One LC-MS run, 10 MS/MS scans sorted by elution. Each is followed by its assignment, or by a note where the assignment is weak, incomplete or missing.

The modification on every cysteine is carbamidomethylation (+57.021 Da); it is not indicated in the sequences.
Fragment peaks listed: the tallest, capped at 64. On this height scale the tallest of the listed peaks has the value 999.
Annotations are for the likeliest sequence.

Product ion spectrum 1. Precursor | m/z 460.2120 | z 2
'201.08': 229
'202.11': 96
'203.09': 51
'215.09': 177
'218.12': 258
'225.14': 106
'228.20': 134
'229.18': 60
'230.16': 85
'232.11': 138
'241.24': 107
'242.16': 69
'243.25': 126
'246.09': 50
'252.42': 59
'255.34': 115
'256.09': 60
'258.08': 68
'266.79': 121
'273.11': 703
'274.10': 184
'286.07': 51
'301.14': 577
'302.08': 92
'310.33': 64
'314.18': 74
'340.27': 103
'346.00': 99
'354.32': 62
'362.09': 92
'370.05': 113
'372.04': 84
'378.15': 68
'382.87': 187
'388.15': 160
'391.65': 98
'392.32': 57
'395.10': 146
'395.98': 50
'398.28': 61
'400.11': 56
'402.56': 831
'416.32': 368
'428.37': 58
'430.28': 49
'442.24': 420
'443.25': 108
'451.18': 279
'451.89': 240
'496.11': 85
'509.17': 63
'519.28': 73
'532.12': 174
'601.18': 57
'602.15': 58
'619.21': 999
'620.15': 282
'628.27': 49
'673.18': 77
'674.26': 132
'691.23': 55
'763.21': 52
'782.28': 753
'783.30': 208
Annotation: 215.09 y2-NH3; 232.11 y2; 266.79 y4(2+); 273.11 a2; 301.14 b2; 370.05 b3-H2O; 378.15 y3-NH3; 388.15 b3; 391.65 y6(2+); 395.10 y3; 395.98 y3 M+1; 451.18 p-H2O(2+); 532.12 y4; 601.18 y5-H2O; 602.15 y5-NH3; 619.21 y5; 620.15 y5 M+1; 782.28 y6; 783.30 y6 M+1
Top candidate: HYSHYGR
Confidence: 0.98
Cleavage: one end was not made by the enzyme

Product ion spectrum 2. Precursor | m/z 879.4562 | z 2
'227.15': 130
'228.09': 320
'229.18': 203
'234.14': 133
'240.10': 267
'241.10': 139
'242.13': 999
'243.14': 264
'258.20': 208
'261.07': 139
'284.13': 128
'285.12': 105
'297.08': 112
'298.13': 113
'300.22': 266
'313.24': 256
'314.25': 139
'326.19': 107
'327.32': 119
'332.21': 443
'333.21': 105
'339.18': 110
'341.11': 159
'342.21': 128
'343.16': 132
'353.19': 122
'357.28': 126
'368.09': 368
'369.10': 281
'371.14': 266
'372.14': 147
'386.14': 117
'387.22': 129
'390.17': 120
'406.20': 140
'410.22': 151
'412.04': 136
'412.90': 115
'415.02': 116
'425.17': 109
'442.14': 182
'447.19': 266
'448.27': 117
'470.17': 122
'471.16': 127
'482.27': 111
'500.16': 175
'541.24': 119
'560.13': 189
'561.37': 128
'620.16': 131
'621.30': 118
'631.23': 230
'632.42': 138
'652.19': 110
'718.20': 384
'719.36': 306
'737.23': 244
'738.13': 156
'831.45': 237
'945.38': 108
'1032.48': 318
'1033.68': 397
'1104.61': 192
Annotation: 242.13 b3; 313.24 a4; 332.21 y3; 341.11 b4; 442.14 a5; 447.19 y4; 470.17 b5; 541.24 b6; 560.13 y5; 631.23 y6; 718.20 y7; 831.45 y8; 945.38 y9; 1032.48 y10
Top candidate: GLAVEANASNISALN(deam)GQK
Confidence: 0.95

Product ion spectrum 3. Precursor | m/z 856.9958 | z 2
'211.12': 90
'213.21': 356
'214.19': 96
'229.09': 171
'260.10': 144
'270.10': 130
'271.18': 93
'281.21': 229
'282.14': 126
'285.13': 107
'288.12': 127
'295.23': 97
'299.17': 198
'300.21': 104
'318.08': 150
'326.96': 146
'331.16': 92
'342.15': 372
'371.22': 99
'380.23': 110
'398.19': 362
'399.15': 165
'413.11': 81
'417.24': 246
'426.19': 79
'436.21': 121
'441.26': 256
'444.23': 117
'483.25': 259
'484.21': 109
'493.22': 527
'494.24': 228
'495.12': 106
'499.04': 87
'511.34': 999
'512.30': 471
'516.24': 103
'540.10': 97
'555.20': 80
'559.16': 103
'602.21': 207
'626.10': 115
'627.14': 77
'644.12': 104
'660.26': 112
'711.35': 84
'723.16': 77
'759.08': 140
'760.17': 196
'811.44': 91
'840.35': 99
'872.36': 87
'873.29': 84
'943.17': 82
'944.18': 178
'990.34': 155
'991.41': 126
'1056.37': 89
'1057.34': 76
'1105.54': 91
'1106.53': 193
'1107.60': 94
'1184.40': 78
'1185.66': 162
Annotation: 213.21 b2; 260.10 y2; 270.10 b3; 331.16 y3; 380.23 b4-H2O; 398.19 b4; 426.19 y4-H2O; 444.23 y4; 493.22 b5-H2O; 511.34 b5; 559.16 y5; 660.26 y6; 990.34 y10; 1105.54 y11; 1184.40 y12-H2O
Top candidate: LVGKLPN(deam)GTTATDLALK
Confidence: 0.95

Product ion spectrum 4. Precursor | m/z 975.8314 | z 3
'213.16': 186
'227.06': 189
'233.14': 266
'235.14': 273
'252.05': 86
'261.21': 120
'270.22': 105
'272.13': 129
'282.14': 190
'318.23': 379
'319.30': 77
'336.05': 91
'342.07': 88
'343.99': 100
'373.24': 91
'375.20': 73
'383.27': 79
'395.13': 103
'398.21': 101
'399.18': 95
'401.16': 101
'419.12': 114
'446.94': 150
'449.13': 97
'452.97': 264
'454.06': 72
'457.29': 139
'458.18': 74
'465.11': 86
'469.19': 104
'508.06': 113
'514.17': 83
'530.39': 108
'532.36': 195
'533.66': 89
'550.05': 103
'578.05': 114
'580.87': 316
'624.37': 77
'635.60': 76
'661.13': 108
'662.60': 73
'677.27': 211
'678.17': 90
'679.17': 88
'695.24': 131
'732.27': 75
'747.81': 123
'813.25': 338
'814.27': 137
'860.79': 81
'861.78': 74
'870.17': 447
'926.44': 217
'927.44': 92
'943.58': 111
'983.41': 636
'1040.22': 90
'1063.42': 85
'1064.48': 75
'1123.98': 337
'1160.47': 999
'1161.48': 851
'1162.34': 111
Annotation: 233.14 a2; 261.21 b2; 318.23 b3; 375.20 y3; 449.13 b4; 732.27 y6; 870.17 y16(2+); 983.41 y18(2+); 1123.98 y21(2+)
Top candidate: FLGMTEPAIPEPATQAPLAQENKDEVK with an M+1 precursor
Confidence: 0.85

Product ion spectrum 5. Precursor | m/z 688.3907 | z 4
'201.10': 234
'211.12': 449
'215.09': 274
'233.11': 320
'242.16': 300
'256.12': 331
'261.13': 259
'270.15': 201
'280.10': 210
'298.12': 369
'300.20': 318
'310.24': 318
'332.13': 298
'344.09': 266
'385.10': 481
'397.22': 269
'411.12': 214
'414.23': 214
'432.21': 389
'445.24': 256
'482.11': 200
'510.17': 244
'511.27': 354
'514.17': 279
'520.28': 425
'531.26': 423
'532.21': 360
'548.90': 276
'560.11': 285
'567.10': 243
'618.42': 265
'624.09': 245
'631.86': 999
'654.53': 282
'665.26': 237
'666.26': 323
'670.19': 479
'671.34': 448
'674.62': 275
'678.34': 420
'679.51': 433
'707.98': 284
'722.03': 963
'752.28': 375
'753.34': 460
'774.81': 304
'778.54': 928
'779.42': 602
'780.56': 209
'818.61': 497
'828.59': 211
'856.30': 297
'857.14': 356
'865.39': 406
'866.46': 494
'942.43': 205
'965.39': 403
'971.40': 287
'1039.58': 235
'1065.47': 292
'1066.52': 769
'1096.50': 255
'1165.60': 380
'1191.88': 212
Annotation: -
Top candidate: unknown

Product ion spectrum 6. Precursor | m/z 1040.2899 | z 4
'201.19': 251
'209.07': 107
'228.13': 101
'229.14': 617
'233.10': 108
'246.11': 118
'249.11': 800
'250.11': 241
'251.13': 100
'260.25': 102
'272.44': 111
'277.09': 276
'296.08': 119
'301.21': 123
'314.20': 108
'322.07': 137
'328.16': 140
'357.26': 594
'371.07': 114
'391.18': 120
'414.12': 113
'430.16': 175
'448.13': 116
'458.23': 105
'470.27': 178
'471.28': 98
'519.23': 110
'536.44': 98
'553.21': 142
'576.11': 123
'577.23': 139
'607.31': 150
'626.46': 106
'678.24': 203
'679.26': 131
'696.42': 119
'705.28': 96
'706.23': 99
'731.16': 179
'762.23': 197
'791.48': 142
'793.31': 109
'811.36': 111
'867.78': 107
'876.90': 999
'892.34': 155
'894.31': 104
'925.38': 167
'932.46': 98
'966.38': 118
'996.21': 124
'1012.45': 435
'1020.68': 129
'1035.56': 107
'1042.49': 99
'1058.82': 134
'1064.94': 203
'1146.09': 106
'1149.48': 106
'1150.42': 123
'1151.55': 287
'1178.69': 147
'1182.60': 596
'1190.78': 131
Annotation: 249.11 a2; 260.25 y2; 277.09 b2; 357.26 y3; 391.18 b3; 430.16 b4-H2O; 448.13 b4; 470.27 y4; 577.23 b5; 607.31 y5; 678.24 a6 or y6; 706.23 b6; 791.48 y7; 966.38 b8; 1020.68 y9; 1149.48 a10 or y10; 1178.69 b21(2+); 1190.78 y22(2+)
Top candidate: YINGEEPYPNKNEVENTGVAHIVQPLTEQTLAHLPLK with an M+2 precursor
Confidence: 0.40
Not ruled out: YINGEEPYPNKN(deam)EVENTGVAHIVQPLTEQTLAHLPLK with an M+1 precursor - 0.20; YINGEEPYPN(deam)KNEVENTGVAHIVQPLTEQTLAHLPLK with an M+1 precursor - 0.20; YINGEEPYPNKNEVEN(deam)TGVAHIVQPLTEQTLAHLPLK with an M+1 precursor - 0.10

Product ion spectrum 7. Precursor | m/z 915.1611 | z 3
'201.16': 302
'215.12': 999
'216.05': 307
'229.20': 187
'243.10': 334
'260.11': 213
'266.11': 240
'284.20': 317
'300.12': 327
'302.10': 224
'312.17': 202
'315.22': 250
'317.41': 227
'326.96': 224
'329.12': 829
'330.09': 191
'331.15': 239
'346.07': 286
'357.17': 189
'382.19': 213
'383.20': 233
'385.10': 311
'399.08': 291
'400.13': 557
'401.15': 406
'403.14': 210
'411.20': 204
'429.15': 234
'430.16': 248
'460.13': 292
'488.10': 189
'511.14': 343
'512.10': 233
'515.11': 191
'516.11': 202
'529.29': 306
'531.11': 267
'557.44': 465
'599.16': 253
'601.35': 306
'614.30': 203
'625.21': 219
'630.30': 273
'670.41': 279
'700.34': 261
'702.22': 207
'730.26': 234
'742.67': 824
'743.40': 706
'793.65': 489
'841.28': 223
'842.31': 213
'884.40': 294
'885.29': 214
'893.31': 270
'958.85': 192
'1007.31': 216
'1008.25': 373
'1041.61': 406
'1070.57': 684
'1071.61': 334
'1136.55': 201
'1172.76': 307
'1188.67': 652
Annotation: 215.12 b2; 260.11 y2; 312.17 b3-NH3; 329.12 b3; 382.19 b4-H2O; 400.13 b4; 529.29 y14(3+); 557.44 y4; 599.16 b6-H2O; 601.35 y10(2+); 630.30 b12(2+); 670.41 y5; 730.26 b7; 742.67 y13(2+); 793.65 y14(2+); 841.28 b8-H2O; 884.40 y16-H2O(2+) or y7; 893.31 y16(2+); 1070.57 y9; 1071.61 y9 M+1; 1172.76 y21(2+)
Top candidate: TLNACGIEVAETPSVMGETLIK(but)VLK
Confidence: 0.60
Not ruled out: TLNACGIEVAETPSVMGETLIKVLK(but) - 0.05

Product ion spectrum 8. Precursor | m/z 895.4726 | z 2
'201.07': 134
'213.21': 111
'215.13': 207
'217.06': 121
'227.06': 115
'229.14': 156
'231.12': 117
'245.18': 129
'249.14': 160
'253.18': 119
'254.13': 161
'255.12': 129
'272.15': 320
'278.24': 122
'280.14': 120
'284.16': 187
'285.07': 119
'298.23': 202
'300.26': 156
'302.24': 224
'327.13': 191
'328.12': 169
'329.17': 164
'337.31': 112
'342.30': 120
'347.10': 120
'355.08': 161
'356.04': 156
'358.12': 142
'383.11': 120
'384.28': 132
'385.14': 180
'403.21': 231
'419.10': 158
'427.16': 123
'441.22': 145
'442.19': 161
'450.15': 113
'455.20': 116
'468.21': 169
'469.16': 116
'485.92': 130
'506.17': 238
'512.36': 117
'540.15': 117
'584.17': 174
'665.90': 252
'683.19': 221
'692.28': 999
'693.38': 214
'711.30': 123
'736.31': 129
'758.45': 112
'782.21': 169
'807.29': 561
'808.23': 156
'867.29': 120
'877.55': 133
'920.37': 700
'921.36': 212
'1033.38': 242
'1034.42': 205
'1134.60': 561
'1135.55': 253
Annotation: 254.13 y2-H2O; 272.15 y2; 284.16 b3-H2O; 302.24 b3; 385.14 b4-H2O; 403.21 b4; 419.10 y3; 442.19 b5-H2O; 506.17 y4; 665.90 y11(2+); 692.28 y5; 693.38 y5 M+1; 807.29 y6; 808.23 y6 M+1; 920.37 y7; 921.36 y7 M+1; 1033.38 y8; 1134.60 y9; 1135.55 y9 M+1
Top candidate: GMLTGPVTILN(deam)WSFPR
Confidence: 0.98

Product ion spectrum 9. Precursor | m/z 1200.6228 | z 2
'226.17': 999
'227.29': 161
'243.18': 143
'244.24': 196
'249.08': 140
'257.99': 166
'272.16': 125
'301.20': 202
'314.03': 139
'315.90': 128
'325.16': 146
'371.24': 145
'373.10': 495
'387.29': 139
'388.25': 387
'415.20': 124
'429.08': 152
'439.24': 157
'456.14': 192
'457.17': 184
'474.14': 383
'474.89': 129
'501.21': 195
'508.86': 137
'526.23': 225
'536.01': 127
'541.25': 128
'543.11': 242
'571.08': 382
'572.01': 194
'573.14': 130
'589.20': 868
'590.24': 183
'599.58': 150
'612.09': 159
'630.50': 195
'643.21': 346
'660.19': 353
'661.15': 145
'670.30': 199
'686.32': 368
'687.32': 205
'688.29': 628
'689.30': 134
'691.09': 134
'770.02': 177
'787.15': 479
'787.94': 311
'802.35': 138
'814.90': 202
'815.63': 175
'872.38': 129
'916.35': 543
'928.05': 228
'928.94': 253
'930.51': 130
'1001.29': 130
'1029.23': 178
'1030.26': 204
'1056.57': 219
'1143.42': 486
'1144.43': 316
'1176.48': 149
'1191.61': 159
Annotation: 226.17 b2 or y2-H2O; 244.24 y2; 301.20 y3; 373.10 b3; 388.25 y4; 456.14 b4-H2O; 474.14 b4; 501.21 y5; 571.08 b5-H2O; 572.01 b5-H2O M+1; 589.20 b5; 590.24 b5 M+1; 660.19 a6; 670.30 b6-H2O; 686.32 y7; 687.32 y7 M+1; 688.29 b6; 689.30 b6 M+1; 787.15 b7; 916.35 b8; 1029.23 b9; 1056.57 y10; 1143.42 y11; 1191.61 p-H2O(2+)
Top candidate: PQFTDVVEIDLSQIEANLSGPK
Confidence: 0.99
Cleavage: one end was not made by the enzyme

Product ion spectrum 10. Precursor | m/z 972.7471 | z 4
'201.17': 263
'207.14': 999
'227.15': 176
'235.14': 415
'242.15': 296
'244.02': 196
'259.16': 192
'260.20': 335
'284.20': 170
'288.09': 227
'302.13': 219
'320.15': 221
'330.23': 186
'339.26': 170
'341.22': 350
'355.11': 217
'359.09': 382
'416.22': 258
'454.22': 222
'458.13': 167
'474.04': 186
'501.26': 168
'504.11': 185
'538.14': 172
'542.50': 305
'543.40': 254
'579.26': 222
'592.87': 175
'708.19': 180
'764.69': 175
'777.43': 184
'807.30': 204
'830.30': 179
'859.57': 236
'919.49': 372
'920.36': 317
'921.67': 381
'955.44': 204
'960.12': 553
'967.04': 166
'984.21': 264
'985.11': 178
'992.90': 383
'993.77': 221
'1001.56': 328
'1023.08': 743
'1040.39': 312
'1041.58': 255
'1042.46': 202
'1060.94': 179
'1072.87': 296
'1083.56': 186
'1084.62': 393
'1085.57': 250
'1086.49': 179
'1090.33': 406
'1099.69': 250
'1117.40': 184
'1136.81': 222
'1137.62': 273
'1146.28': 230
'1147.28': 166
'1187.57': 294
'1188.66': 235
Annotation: 207.14 a2; 235.14 b2; 242.15 y2-H2O; 260.20 y2; 341.22 y3-H2O; 359.09 y3; 416.22 y4; 501.26 y9(2+); 504.11 b5-H2O; 579.26 y5; 708.19 b7; 764.69 y21(3+); 919.49 y17(2+); 992.90 y29(3+); 1001.56 y9; 1040.39 y19(2+); 1146.28 y21(2+); 1187.57 y11; 1188.66 y11 M+1
Top candidate: SFGDDADGFVDGEGVGAIVLKPLQQAIADGDHIYGVIK with an M+1 precursor
Confidence: 0.98

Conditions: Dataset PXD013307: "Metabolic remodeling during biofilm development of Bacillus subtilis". Origin (species): Bacillus subtilis subsp. subtilis NCIB 3610 = ATCC 6051 = DSM 10. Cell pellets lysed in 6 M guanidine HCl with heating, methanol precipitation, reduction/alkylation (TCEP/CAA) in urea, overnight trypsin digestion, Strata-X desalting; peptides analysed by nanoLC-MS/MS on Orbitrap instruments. Sample details: strain: NCIB 3610; material: pellicle biofilm cells; time: 28 h. Protein cleavage by trypsin. Ions fragmented via HCD. The fragment scans are low resolution (about ±0.5 m/z).